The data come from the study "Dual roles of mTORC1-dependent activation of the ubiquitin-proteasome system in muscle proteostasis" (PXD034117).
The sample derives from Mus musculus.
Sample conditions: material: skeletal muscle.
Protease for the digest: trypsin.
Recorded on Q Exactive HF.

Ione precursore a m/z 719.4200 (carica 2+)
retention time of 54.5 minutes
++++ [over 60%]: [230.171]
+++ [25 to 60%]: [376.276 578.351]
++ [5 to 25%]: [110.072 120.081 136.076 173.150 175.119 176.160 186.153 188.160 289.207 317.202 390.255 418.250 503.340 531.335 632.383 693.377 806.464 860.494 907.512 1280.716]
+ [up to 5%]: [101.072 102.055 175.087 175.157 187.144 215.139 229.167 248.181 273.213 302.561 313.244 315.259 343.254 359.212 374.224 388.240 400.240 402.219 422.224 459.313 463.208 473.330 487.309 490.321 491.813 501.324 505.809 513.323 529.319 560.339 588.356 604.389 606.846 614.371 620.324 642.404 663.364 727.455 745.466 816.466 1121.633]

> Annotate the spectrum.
{"376.28": "y(1) +K(tmt)", "578.35": "y(2) +W(ox)", "693.38": "y(3) +D", "806.46": "y(4) +L", "907.51": "y(5) +T", "1121.63": "y(7) +TI", "317.20": "b(1) +(tmt)-S", "418.25": "b(2) +T", "531.34": "b(3) +I", "632.38": "b(4) +T", "745.47": "b(5) +L", "860.49": "b(6) +D", "560.34": "y(2)-H2O", "400.24": "b(2)-H2O", "513.32": "b(3)-H2O", "614.37": "b(4)-H2O", "727.46": "b(5)-H2O", "289.21": "a(1)", "390.26": "a(2)", "503.34": "a(3)", "604.39": "a(4)", "187.14": "int TI-CO", "215.14": "int TI", "230.17": "whole tag"}

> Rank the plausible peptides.
(tmt)-STITLDW(ox)K(tmt)
Estimated probability: 0.90